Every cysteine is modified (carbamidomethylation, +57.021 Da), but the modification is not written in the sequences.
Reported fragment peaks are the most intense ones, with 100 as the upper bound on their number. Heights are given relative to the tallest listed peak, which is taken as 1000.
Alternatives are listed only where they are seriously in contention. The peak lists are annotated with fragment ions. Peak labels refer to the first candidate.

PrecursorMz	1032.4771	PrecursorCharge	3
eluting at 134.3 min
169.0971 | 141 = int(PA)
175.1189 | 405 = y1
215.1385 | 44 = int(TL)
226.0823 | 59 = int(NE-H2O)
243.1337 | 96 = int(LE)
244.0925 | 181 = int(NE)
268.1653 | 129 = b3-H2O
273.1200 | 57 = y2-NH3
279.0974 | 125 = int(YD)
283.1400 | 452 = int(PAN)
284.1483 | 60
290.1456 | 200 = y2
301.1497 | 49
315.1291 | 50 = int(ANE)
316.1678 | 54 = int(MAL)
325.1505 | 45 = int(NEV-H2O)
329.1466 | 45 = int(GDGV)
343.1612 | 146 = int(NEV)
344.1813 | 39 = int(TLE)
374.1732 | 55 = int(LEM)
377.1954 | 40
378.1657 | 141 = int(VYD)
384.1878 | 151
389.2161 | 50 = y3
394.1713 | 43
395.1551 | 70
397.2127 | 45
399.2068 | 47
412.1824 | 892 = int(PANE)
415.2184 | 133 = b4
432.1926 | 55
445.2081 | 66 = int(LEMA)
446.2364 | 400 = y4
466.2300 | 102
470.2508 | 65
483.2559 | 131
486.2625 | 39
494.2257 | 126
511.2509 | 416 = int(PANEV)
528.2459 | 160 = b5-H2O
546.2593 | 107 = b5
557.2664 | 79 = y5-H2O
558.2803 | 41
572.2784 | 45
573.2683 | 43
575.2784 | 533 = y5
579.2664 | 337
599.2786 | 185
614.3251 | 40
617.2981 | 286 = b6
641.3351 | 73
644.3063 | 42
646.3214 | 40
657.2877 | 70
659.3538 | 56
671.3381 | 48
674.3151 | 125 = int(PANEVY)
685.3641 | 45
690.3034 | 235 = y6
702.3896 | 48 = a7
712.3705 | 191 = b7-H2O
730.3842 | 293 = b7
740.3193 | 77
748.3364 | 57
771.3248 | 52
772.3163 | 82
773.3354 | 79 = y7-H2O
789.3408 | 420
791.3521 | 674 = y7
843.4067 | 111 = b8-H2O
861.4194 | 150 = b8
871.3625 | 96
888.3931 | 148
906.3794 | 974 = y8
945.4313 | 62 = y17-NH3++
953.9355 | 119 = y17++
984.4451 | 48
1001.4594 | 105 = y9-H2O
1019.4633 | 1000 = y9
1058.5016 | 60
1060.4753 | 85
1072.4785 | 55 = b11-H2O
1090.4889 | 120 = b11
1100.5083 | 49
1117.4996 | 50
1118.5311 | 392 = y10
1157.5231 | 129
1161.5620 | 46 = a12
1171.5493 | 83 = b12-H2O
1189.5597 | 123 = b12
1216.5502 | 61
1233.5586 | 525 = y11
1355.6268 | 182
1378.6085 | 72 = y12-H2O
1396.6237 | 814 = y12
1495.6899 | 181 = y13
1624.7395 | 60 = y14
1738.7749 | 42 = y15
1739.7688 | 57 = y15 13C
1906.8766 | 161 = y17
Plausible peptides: {"ATLEMALMGDGVPANEVYDVLDTDEGVDR": "99%"}
Modifications: none; Chemical formula: C130H207N33O50S2; Calculated monoisotopic mass: 3094.4111 Da; Matched intensity: 77%; Bond coverage: 22 of 28; Source protein: Polyamine ABC trasnporter, periplasmic polyamine-binding protein (SPO3473, Q5LMT9); Location: 170-198; Species: Ruegeria pomeroyi; Precursor neutral mass: 3094.409 Da; Order taken from the database: A1-E4, G9-G11, P13-A14

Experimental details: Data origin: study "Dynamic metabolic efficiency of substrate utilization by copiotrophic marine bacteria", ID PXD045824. The study's record names Alteromonas macleodii and Ruegeria pomeroyi DSS-3. Experimental condition: strain: DSS-3; material: cells; medium: acetate. Enzyme used for proteolysis: trypsin. The experiment used Orbitrap Fusion as its mass spectrometer.